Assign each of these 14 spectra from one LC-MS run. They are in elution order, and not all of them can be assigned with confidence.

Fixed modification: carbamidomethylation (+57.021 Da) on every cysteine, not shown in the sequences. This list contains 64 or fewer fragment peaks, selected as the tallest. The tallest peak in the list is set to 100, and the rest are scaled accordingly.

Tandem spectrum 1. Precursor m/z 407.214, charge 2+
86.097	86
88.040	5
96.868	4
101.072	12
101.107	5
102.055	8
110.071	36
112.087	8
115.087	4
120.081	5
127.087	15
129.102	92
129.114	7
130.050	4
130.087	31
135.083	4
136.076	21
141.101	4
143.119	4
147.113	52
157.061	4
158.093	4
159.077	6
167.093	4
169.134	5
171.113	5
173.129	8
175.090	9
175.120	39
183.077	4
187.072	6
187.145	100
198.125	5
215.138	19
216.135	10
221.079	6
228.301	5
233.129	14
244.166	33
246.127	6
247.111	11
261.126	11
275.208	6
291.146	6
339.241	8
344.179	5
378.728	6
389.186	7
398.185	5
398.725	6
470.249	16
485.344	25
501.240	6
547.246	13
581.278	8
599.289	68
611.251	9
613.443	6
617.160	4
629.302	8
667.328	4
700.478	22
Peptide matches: unassigned

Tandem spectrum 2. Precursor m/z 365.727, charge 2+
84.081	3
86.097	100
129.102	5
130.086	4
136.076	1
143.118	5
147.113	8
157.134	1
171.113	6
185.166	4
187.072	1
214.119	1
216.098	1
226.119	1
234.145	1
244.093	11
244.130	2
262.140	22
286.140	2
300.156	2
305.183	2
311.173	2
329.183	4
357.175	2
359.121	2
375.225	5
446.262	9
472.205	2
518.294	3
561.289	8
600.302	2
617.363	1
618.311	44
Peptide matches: {"LVNVASK": 0.85}
Modified residues: none
Order not shown by the fragments: N3-V4
Labelled peaks: 84.081 [Imm-K-NH3], 86.097 [Imm-L/I], 129.102 [y1-H2O], 130.086 [y1-NH3], 143.118 [internal VA-CO], 147.113 [y1], 171.113 [internal VA], 185.166 [a2], 214.119 [internal VN], 234.145 [y2], 305.183 [y3], 518.294 [y5], 617.363 [y6]

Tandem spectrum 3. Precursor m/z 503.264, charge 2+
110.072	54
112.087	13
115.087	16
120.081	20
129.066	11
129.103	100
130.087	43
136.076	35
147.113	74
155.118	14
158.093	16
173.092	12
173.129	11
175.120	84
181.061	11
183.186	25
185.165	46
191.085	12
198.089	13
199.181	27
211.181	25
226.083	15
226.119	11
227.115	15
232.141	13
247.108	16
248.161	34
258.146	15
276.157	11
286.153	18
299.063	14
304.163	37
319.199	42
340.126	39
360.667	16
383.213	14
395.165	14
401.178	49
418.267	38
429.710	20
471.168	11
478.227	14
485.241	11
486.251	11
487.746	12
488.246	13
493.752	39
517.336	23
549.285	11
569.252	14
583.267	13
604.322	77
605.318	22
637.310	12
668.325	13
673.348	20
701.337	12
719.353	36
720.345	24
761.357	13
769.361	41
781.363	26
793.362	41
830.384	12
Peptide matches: {"QNNMVVATK with an M+1 precursor": 0.90}
Modified residues: none
Order not shown by the fragments: Q1-M4
Labelled peaks: 129.103 [y1-H2O], 130.087 [y1-NH3], 147.113 [y1], 226.083 [b2-NH3], 248.161 [y2], 319.199 [y3], 340.126 [b3-NH3], 418.267 [y4], 471.168 [b4-NH3], 517.336 [y5], 569.252 [b5-H2O], 668.325 [b6-H2O]

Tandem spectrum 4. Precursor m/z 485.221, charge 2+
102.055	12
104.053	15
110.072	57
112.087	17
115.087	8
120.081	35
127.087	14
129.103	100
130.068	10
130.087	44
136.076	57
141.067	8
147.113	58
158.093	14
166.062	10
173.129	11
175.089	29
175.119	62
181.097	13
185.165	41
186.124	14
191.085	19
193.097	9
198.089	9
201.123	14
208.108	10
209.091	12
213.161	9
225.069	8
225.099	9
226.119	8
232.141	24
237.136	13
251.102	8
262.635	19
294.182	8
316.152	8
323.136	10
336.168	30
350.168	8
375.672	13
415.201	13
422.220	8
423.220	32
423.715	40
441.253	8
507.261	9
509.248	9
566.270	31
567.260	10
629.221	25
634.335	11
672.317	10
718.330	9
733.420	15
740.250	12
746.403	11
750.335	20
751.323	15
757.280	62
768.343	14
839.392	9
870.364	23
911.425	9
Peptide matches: not identified

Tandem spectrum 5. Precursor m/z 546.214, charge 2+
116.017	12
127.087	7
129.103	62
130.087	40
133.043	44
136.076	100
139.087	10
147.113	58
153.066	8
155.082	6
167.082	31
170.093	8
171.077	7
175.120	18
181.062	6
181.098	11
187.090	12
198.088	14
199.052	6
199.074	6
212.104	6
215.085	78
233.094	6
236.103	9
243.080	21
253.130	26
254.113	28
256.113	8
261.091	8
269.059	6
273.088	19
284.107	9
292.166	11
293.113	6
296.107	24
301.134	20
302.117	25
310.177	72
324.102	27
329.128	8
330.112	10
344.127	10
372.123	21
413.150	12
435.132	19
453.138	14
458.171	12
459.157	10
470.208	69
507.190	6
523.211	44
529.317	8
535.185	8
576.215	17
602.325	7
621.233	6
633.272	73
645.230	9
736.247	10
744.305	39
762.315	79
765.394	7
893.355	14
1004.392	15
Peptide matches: no peptide assigned

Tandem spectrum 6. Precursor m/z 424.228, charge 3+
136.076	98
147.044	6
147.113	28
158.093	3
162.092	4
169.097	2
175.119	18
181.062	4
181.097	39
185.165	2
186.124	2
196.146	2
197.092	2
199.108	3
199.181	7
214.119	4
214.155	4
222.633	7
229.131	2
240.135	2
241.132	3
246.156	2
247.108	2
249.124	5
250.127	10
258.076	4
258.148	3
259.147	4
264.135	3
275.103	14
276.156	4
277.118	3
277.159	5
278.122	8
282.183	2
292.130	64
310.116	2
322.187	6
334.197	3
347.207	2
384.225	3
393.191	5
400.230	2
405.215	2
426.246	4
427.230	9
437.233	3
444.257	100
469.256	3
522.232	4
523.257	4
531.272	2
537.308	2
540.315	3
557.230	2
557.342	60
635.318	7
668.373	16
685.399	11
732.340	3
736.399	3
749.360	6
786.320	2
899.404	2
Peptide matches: unidentified

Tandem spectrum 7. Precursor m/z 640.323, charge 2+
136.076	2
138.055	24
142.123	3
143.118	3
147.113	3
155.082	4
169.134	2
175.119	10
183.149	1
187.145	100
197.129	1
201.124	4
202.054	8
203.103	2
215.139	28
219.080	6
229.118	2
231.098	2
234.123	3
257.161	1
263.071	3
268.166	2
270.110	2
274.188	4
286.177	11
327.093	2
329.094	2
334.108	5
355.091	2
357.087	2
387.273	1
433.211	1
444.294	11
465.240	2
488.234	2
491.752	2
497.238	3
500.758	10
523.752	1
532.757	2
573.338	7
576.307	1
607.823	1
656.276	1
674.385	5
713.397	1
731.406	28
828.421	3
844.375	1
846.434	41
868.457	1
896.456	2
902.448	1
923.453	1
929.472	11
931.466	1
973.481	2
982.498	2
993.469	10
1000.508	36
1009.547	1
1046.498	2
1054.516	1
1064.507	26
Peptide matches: not identified

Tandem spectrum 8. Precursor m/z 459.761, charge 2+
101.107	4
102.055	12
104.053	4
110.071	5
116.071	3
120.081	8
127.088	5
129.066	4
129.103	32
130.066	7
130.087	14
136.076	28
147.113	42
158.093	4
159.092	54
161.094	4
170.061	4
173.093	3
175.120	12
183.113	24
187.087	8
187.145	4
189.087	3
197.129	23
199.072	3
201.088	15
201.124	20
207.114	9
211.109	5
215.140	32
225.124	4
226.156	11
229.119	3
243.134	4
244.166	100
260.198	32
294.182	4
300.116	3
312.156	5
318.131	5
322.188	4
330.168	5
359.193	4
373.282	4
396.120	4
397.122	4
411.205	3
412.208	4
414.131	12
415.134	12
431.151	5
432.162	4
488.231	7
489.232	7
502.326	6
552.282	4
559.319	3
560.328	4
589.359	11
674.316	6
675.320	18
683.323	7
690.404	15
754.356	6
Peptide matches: {"EVTSELLK": 0.95}
Modified residues: none
Order not shown by the fragments: E1-V2
Labelled peaks: 101.107 [Imm-K], 102.055 [a1], 129.103 [y1-H2O], 130.087 [y1-NH3], 147.113 [y1], 201.124 [a2], 211.109 [b2-H2O], 229.119 [b2], 260.198 [y2], 312.156 [b3-H2O], 318.131 [internal TSE], 330.168 [b3], 373.282 [y3], 502.326 [y4], 589.359 [y5], 690.404 [y6]

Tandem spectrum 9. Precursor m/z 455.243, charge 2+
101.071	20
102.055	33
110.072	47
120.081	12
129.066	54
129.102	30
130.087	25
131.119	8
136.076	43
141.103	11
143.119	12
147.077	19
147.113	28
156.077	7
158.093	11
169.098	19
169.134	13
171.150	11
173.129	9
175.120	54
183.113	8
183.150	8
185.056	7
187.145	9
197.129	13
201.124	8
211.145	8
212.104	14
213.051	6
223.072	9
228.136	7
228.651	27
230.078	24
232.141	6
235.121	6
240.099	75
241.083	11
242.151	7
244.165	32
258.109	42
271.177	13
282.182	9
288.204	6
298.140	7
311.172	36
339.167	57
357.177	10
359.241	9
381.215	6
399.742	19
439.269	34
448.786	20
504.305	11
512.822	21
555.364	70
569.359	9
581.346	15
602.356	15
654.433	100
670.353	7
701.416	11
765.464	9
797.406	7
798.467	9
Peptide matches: unassigned

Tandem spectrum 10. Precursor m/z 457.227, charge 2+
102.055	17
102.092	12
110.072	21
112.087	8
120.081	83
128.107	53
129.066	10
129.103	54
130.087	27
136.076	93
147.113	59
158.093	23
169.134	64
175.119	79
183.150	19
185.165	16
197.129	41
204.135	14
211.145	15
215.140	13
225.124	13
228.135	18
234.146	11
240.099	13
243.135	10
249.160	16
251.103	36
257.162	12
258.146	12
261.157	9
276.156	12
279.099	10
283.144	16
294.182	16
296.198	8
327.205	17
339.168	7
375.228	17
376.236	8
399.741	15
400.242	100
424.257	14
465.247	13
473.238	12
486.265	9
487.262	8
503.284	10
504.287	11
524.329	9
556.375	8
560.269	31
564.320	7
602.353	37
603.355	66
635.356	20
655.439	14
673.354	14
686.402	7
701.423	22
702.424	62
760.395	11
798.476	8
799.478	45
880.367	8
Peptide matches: {"DYAVGFGGK": 0.90}
Modified residues: none
Order not shown by the fragments: D1-Y2, G5-F6
Labelled peaks: 120.081 [Imm-F], 129.103 [y1-H2O], 130.087 [y1-NH3], 136.076 [Imm-Y], 147.113 [y1], 204.135 [y2], 228.135 [internal AVG], 251.103 [a2], 261.157 [y3], 279.099 [b2], 465.247 [y5], 564.320 [y6], 635.356 [y7]
Probably mixed in: LPVVQVEK [z=2] - 211.145 [b2], 276.156 [y2], 375.228 [y3], 503.284 [y4], 602.353 [y5], 701.423 [y6], 798.476 [y7]

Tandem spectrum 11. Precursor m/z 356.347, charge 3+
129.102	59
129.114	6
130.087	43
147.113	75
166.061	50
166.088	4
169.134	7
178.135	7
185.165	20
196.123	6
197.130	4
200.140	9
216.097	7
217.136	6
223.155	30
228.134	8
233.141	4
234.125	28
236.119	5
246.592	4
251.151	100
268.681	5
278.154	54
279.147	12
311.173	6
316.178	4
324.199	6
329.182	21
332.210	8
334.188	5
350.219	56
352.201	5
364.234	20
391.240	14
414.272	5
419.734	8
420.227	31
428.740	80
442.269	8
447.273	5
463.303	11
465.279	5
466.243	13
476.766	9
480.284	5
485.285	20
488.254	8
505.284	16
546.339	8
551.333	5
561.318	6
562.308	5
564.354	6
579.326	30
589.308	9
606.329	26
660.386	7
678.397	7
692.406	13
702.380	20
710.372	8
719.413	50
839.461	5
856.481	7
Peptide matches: unassigned
Seems to contain ions of: VIHLTNLMK [z=3] - 147.113 [y1], 278.154 [y2], 350.219 [b3], 391.240 [y3], 463.303 [b4], 505.284 [y4], 564.354 [b5], 606.329 [y5], 678.397 [b6], 719.413 [y6]

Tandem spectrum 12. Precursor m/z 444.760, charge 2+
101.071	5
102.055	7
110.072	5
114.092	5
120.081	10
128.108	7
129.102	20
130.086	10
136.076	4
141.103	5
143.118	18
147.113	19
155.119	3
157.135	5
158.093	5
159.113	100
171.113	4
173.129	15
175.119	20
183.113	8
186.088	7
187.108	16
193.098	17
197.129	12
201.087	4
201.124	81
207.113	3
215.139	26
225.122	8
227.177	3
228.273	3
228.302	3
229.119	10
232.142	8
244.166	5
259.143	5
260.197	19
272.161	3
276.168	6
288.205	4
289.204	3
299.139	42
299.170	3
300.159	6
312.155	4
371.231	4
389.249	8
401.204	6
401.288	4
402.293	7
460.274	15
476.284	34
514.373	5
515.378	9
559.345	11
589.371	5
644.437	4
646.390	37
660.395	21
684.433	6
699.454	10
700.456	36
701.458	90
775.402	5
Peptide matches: {"ELGLSITR": 0.95}
Modified residues: none
Order not shown by the fragments: E1-L2
Labelled peaks: 102.055 [a1], 158.093 [y1-NH3], 175.119 [y1], 215.139 [a2], 225.122 [b2-H2O], 259.143 [y2-NH3], 272.161 [a3], 276.168 [y2], 300.159 [b3], 371.231 [y7-H2O^2], 389.249 [y3], 476.284 [y4], 589.371 [y5], 646.390 [y6]

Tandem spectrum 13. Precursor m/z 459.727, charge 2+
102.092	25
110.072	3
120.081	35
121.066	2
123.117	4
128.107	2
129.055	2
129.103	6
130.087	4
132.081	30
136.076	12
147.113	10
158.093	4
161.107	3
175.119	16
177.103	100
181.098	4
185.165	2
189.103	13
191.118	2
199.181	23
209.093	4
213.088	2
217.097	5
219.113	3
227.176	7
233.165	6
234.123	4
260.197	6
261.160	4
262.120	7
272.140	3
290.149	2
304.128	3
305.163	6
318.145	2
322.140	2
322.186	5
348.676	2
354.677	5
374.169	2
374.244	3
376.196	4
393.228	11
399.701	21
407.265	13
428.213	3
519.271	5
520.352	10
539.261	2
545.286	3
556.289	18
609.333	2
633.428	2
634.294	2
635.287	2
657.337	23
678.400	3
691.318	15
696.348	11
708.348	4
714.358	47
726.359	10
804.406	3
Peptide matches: unassigned

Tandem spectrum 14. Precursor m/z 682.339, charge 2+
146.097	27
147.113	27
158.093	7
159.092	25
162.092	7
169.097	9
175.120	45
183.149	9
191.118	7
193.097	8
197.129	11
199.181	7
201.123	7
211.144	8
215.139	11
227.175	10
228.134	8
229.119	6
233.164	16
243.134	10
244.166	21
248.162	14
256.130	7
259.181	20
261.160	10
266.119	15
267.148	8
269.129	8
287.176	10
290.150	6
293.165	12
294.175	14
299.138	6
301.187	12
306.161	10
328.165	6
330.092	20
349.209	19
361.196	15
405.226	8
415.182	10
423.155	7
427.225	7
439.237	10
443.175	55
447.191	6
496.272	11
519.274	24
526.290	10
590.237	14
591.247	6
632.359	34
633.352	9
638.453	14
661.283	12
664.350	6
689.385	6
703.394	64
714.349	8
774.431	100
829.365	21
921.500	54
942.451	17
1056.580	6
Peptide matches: no peptide assigned

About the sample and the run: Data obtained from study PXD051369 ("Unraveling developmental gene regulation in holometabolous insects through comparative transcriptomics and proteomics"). Source organism: Bombyx mori. Sample conditions: material: whole animal; time: pupa, day 3 post-pupation; stage: pupa. Digestion was done with trypsin. Spectra were acquired by HCD fragmentation; the instrument was Orbitrap Exploris 480.